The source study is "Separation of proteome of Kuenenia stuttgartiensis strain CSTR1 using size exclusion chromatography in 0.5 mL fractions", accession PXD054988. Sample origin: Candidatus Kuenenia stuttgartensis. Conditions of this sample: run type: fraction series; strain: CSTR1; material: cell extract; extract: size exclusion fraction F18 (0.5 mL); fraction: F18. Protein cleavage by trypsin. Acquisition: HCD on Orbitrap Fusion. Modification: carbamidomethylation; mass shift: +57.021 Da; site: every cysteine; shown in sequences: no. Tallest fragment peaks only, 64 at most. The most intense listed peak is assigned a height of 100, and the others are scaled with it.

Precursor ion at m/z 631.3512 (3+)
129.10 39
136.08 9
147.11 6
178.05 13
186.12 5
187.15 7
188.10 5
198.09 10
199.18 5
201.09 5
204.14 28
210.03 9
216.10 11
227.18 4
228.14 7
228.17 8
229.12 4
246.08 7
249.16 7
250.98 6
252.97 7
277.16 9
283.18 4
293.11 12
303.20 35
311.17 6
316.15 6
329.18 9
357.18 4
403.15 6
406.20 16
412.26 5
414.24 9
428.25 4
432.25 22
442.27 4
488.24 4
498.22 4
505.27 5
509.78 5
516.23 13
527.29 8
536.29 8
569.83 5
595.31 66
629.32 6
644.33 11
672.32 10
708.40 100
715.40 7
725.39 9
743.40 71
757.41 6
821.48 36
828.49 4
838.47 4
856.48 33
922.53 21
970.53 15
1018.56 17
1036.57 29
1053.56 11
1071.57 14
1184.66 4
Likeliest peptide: VKAESDLINTLLYEVGK
P(correct): 99%
Theoretical neutral mass: 1891.0302 Da | Error: +0.8 ppm | Share of listed intensity explained: 86% | Species: Kuenenia stuttgartiensis | Measured neutral mass: 1891.032 Da | Order not shown by the fragments: V1-K2, A3-E4, S5-L7
Annotation: 129.10 = y(1)-H2O, 136.08 = Imm-Y, 147.11 = y(1), 186.12 = y(2)-H2O, 188.10 = int NT-CO, 198.09 = int NT-H2O, 199.18 = int LI-CO, 201.09 = int AE, 204.14 = y(2), 216.10 = int NT, 227.18 = int LI, 228.14 = int IN, 228.17 = b(2), 229.12 = int DL, 249.16 = int LY-CO, 277.16 = int LY, 293.11 = int YE, 303.20 = y(3), 311.17 = int KAE-H2O, 316.15 = int SDL, 329.18 = int KAE, 403.15 = int AESD, 406.20 = int LYE, 414.24 = y(4)-H2O, 428.25 = b(4), 432.25 = y(4), 442.27 = int LINT, 505.27 = int LYEV, 509.78 = y(9)-H2O^2, 527.29 = b(10)-H2O^2, 536.29 = b(10)^2, 595.31 = y(5), 708.40 = y(6), 715.40 = a(7), 725.39 = b(7)-H2O, 743.40 = b(7), 821.48 = y(7), 828.49 = a(8), 838.47 = b(8)-H2O, 856.48 = b(8), 922.53 = y(8), 970.53 = b(9), 1018.56 = y(9)-H2O, 1036.57 = y(9), 1053.56 = b(10)-H2O, 1071.57 = b(10), 1184.66 = b(11)